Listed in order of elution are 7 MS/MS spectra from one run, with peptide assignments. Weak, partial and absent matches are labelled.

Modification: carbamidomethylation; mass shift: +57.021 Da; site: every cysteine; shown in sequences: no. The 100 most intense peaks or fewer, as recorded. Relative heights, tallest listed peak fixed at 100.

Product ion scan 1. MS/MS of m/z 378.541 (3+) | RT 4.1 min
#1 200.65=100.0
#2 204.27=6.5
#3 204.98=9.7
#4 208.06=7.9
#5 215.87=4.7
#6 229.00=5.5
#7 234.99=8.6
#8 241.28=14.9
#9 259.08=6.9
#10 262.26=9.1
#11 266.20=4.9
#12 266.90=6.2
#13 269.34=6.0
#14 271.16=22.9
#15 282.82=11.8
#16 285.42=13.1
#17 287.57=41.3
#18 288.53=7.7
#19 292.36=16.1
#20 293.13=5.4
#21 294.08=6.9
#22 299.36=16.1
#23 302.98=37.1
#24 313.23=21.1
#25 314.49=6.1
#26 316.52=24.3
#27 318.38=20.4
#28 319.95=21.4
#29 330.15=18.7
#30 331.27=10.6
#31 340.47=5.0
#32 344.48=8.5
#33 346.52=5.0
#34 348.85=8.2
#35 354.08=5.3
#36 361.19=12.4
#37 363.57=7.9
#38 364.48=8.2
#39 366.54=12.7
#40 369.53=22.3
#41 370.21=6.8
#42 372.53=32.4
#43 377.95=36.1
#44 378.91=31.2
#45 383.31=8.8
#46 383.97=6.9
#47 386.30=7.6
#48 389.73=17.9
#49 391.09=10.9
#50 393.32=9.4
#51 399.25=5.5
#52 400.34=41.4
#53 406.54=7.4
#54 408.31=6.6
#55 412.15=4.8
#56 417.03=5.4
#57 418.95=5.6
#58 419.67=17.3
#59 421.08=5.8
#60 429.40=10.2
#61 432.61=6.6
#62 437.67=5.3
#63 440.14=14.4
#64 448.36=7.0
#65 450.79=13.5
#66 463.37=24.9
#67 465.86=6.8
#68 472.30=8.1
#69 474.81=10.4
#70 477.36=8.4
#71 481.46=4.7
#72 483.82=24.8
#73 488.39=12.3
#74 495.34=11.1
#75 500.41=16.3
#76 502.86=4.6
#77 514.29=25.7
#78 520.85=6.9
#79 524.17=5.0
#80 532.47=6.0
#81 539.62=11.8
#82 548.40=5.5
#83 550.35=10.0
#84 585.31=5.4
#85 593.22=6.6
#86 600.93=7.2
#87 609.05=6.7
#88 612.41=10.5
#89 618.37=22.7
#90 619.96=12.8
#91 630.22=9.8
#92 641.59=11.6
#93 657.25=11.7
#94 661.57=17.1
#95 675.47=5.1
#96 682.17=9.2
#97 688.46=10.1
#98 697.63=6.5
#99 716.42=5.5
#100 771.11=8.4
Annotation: none
Peptide candidates: none found
Observed mass: 1132.601 Da

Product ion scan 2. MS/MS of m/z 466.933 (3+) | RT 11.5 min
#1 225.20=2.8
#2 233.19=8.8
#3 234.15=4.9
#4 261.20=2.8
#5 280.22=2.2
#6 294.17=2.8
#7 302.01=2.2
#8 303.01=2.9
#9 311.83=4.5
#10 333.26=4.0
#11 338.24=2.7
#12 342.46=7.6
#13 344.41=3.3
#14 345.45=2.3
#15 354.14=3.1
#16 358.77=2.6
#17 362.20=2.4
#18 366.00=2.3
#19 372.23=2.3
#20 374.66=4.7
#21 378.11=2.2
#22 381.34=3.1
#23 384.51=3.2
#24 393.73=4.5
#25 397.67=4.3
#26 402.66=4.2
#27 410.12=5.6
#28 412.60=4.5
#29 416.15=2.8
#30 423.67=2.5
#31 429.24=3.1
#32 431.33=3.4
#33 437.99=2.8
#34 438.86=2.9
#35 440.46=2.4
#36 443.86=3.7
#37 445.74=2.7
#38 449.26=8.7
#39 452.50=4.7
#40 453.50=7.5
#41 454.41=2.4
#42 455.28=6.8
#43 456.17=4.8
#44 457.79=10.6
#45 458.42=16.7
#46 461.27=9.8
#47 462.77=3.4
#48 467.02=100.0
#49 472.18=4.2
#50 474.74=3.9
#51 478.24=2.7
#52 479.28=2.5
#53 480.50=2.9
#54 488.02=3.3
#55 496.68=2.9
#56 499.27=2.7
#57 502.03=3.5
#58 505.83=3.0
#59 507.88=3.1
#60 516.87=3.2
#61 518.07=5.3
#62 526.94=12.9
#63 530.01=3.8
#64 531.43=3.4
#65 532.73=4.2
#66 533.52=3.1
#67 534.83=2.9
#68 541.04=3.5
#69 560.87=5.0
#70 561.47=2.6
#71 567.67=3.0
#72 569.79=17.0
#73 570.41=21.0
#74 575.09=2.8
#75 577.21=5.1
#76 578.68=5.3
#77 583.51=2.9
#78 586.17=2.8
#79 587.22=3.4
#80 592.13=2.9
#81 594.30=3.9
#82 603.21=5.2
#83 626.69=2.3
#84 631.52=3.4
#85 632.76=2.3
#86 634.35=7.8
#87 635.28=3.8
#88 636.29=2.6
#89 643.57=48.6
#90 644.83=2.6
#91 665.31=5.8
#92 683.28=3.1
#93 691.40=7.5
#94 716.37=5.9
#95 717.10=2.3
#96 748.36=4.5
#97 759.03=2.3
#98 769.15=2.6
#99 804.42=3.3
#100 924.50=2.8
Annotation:
- 233.19: a2
- 261.20: b2
- 342.46: y6^2+
- 362.20: y3
- 461.27: prec-18^3+
- 499.27: y4
- 569.79: y10^2+
- 643.57: y11^2+
- 716.37: b6
Peptide candidates:
1) LFARVEPSHKSK [98%]
Observed mass: 1397.777 Da

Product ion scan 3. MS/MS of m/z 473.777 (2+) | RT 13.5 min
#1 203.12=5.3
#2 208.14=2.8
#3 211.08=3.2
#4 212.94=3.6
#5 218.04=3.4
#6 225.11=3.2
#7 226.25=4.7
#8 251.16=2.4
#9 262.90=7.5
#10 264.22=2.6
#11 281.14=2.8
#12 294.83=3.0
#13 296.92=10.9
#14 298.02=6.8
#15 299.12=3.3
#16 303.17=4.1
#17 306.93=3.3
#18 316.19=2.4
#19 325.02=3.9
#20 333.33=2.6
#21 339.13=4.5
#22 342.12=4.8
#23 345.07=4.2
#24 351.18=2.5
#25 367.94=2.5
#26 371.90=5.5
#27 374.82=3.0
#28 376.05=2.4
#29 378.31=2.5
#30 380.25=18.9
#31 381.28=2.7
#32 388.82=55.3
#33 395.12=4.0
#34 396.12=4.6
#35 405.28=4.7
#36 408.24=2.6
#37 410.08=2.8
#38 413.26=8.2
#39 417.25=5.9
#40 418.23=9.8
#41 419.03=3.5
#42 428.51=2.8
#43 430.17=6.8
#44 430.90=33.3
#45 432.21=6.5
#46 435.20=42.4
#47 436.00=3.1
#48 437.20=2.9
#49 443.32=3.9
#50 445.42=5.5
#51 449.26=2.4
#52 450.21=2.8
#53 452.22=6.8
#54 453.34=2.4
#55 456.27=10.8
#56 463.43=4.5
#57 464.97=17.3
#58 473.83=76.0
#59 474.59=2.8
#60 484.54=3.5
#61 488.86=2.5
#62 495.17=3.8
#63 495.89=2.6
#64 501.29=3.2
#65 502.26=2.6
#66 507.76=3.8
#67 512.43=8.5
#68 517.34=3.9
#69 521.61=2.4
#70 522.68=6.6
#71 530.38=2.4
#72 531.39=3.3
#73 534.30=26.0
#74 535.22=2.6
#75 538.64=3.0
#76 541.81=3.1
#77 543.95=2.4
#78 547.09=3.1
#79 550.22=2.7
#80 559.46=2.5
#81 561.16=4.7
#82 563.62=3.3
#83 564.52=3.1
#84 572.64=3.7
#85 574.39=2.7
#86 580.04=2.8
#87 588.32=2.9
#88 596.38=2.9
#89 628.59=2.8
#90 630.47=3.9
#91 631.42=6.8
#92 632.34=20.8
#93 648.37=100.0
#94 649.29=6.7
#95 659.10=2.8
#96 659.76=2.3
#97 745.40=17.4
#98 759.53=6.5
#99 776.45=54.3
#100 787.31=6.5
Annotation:
- 388.82: y6^2+
- 413.26: b4
- 418.23: y3-17
- 435.20: y3
- 464.97: prec-18^2+
- 512.43: b5
- 534.30: y4
- 535.22: y4 13C
- 648.37: y5
- 649.29: y5 13C
- 776.45: y6
Peptide candidates:
1) GIKNVPYR [90%]
Observed mass: 945.539 Da

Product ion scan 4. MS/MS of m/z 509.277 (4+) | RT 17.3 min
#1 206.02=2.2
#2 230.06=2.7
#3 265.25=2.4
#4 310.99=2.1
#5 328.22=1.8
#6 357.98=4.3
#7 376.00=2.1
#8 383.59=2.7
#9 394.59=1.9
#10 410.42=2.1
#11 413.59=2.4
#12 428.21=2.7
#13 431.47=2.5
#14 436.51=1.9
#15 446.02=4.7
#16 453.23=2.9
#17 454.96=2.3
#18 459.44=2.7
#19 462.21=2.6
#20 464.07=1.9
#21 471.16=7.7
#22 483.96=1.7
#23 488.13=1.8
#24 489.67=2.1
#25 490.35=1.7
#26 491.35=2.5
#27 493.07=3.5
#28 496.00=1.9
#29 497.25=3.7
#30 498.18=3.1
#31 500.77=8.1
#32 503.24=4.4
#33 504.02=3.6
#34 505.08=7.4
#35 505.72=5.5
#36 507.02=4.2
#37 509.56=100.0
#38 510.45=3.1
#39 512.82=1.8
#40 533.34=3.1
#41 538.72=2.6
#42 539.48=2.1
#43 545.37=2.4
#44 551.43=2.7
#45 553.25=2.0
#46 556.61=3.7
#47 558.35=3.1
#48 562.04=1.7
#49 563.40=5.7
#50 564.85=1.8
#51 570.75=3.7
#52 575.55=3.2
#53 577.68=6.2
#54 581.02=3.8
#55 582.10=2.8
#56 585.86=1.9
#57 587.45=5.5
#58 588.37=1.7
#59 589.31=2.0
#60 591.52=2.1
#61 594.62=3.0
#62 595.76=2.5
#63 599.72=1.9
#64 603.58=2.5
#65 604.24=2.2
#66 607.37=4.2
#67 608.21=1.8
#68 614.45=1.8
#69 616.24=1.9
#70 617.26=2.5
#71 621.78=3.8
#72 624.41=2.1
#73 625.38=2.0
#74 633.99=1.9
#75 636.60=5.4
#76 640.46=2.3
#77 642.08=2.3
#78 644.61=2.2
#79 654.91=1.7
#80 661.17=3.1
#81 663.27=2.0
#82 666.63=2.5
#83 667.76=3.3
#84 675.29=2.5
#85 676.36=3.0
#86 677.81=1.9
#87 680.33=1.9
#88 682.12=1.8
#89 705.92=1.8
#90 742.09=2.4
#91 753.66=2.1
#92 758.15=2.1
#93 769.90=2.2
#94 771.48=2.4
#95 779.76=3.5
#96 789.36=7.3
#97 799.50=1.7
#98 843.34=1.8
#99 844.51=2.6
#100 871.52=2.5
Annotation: none
Peptide candidates: unknown
Observed mass: 2033.079 Da

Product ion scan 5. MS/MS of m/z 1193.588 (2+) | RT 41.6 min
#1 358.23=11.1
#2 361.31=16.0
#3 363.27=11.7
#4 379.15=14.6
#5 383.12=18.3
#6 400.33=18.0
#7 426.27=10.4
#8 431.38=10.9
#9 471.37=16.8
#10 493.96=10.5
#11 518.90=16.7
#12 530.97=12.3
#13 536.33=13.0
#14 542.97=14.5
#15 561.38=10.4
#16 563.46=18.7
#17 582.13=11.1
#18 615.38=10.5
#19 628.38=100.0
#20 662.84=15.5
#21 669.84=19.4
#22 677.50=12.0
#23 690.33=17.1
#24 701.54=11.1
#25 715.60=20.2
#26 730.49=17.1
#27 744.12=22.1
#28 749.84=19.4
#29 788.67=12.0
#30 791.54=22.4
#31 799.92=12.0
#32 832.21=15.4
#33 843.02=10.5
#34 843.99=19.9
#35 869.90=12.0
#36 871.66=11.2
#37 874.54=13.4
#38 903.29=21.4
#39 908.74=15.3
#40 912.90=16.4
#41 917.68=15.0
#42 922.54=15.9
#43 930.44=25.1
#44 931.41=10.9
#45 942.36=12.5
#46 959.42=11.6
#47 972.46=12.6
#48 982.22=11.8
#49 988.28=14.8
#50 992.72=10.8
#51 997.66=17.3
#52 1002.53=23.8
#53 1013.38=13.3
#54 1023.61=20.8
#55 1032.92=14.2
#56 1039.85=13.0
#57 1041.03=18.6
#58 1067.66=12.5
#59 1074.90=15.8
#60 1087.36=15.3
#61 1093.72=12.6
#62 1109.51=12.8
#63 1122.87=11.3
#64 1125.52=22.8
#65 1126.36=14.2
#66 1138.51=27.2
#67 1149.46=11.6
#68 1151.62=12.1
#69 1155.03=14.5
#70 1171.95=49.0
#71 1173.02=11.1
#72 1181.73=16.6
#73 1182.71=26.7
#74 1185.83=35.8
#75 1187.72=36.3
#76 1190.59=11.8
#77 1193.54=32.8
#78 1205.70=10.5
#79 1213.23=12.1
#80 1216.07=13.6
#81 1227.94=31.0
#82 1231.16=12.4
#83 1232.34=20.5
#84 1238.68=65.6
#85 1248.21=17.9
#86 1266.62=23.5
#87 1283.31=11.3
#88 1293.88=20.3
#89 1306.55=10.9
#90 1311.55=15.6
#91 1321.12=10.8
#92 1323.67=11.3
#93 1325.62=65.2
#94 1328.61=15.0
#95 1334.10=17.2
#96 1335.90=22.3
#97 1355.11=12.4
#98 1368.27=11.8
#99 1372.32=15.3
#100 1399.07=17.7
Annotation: none
Peptide candidates: no peptide assigned
Observed mass: 2385.161 Da

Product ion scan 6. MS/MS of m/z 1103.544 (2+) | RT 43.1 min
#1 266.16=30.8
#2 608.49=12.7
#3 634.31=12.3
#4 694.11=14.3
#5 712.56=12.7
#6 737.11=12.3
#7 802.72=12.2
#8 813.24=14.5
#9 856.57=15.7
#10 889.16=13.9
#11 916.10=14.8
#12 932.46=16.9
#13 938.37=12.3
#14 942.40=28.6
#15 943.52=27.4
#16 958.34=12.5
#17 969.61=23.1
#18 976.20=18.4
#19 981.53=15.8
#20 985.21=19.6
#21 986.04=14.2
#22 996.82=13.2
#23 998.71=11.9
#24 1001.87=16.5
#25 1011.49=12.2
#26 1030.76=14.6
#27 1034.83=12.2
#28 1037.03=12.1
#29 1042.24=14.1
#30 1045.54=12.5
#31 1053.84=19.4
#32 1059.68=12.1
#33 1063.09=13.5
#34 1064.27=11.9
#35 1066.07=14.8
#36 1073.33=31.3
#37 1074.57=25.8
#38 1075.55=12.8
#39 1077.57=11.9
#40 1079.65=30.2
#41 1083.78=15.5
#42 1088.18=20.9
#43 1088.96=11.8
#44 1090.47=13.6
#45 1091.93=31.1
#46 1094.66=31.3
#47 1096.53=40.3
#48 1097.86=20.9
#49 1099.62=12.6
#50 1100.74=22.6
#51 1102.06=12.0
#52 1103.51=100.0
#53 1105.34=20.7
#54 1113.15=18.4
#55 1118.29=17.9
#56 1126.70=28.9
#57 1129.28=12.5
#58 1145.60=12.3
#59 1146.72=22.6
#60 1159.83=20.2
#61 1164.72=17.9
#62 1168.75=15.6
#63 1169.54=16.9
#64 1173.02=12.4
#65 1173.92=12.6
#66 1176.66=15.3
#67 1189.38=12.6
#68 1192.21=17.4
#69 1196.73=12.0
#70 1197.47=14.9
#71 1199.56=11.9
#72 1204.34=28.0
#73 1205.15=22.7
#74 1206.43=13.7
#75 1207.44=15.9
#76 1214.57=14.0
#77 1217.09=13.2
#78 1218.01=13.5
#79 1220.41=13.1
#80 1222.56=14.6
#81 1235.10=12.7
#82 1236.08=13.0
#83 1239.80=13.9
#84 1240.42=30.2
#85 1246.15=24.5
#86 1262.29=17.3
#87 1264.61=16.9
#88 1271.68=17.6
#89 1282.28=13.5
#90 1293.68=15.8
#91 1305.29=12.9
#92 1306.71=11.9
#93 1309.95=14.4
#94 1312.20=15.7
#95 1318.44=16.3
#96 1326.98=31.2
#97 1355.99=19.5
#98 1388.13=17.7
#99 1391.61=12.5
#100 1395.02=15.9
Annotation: none
Peptide candidates: no reliable match
Observed mass: 2205.073 Da

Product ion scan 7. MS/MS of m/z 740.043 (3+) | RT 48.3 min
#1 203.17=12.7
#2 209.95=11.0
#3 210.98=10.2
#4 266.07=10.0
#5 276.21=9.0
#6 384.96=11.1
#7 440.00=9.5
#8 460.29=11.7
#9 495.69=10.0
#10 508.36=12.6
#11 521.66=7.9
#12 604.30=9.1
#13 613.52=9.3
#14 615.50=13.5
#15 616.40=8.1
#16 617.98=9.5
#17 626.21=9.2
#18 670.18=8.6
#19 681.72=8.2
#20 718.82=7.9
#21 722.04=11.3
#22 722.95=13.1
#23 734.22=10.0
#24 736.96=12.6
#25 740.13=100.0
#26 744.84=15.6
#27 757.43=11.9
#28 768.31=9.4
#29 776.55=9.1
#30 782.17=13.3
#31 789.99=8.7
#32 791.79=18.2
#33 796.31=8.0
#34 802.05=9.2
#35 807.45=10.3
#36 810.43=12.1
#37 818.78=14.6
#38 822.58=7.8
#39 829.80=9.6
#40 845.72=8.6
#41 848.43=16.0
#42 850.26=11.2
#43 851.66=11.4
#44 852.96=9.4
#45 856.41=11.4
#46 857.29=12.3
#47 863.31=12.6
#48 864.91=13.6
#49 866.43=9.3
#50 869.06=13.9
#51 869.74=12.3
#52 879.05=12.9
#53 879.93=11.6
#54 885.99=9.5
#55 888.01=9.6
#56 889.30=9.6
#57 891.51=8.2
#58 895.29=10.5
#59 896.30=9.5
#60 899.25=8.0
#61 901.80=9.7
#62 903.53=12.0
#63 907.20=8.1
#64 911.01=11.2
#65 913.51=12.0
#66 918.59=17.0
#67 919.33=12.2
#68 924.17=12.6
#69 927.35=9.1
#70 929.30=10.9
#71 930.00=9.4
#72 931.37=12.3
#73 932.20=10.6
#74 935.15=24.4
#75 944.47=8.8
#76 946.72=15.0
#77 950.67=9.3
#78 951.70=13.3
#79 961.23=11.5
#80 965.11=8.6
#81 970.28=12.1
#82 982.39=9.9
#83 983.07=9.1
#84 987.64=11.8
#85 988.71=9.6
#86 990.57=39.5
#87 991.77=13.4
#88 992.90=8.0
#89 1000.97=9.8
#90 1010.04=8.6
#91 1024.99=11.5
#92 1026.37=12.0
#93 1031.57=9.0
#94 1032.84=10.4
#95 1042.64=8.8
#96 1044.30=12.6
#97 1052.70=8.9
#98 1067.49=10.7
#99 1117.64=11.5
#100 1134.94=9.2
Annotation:
- 203.17: y2
- 209.95: b4^2+
- 460.29: y4-18 or b8^2+
- 604.30: b6
- 615.50: y5
- 734.22: prec-18^3+
- 856.41: y7
- 919.33: b8
- 935.15: b16^2+
- 965.11: y16^2+
- 987.64: y8
- 990.57: b9
- 1044.30: b18^2+
Peptide candidates:
1) AAFKGEWEALQMIQHQFAL [65%]
Observed mass: 2217.107 Da

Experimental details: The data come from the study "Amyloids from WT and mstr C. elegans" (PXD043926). The sample is from Caenorhabditis elegans. The proteins were cleaved with trypsin. Acquisition details: instrument Orbitrap Fusion Lumos, fragmentation HCD. The fragment scans are low resolution (about ±0.5 m/z).